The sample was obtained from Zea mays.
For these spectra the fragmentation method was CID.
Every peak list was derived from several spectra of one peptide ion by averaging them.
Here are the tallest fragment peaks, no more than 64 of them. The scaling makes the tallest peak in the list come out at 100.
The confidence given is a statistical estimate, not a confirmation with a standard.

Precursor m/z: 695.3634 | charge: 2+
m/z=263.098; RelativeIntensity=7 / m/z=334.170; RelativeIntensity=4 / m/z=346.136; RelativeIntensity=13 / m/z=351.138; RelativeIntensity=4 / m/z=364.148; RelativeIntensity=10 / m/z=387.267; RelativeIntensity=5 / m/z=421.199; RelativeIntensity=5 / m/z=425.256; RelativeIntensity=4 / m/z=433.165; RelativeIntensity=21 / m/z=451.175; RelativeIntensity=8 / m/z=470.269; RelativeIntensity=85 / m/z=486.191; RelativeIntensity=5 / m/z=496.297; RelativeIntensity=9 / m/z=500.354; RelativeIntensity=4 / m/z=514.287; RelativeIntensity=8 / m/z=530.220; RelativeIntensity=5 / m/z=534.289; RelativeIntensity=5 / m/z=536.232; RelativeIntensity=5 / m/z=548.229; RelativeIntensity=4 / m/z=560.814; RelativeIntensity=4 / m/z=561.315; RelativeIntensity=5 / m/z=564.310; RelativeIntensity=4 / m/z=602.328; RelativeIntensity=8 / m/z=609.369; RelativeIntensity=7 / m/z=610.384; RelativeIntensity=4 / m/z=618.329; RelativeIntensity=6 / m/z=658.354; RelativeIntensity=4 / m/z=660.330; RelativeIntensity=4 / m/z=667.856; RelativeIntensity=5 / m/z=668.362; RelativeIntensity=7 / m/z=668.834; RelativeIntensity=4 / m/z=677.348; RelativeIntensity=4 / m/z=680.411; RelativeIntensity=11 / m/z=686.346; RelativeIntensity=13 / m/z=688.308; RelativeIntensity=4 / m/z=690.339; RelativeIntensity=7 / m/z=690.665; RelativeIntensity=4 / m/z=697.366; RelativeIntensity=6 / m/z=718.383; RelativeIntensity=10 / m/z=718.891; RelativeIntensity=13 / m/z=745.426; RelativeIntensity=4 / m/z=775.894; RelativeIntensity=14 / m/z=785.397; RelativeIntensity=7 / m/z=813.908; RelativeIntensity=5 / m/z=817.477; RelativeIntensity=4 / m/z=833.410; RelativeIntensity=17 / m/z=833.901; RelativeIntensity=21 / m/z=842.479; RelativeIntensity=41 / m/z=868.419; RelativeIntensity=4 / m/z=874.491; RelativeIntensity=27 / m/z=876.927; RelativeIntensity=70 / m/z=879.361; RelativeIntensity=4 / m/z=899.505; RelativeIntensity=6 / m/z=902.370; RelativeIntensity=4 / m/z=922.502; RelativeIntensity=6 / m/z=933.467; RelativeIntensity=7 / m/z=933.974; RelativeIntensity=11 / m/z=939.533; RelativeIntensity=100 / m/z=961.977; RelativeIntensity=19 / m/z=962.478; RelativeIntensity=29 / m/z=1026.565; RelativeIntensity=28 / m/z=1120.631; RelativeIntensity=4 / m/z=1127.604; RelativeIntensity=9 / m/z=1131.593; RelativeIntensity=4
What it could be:
  N(+0.98)FTSPPNMIVIR (confidence 99%)
PTMs: deamidation on N1; Bond coverage: 7 of 11; Stretches of unproven order: N1-F2, N7-M8, V10-R12
What each peak is:
939.533	y8
470.269	y8 2+
842.479	y7
1026.565	y9
433.165	b4-H2O
346.136	b3-H2O
686.346	parent-H2O 2+
364.148	b3
1127.604	y10
451.175	b4
668.362	int(PNMIVI)
263.098	b2
922.502	y8-NH3
530.220	b5-H2O
387.267	y3
500.354	y4
548.229	b5
745.426	y6
564.310	y10 2+